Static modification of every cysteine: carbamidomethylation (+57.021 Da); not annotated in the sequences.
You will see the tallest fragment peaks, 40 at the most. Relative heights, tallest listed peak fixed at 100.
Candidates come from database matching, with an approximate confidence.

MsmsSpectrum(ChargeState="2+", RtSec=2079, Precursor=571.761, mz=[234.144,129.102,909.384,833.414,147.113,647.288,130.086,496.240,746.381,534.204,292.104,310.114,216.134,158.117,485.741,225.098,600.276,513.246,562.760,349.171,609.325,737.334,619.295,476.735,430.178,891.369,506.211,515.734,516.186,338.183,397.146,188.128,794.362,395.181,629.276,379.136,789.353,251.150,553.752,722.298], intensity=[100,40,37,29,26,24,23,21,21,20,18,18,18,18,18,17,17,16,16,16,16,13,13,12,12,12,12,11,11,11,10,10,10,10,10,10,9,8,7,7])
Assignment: GDHSHLFDSK (prob. 99%)
Mods: none
Formula: C49H71N15O17
Monoisotopic mass: 1141.5152 Da
Intensity explained: 83%
Bond coverage: 8 of 9
Annotation:
234.14	y2
129.10	y1-18
909.38	b8
833.41	y7
147.11	y1
647.29	b6
130.09	y1-17
496.24	y4
746.38	y6
534.20	b5
292.10	b3-18
310.11	b3
216.13	y2-18
485.74	y8^2
225.10	int HS
513.25	int HLFD
562.76	p-18^2
349.17	y3
609.33	y5
619.30	a6
476.74	y8-18^2
891.37	b8-18
506.21	a5
338.18	int SHL
397.15	b4
794.36	b7
629.28	b6-18
379.14	b4-18
251.15	int HL

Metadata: Material from Homo sapiens was analysed. Recorded for this sample: run type: fraction series; strain: HEK293; material: cells; dose: 250 µg peptide; fraction: 05. Digestion protease: trypsin. Dissociation method: HCD.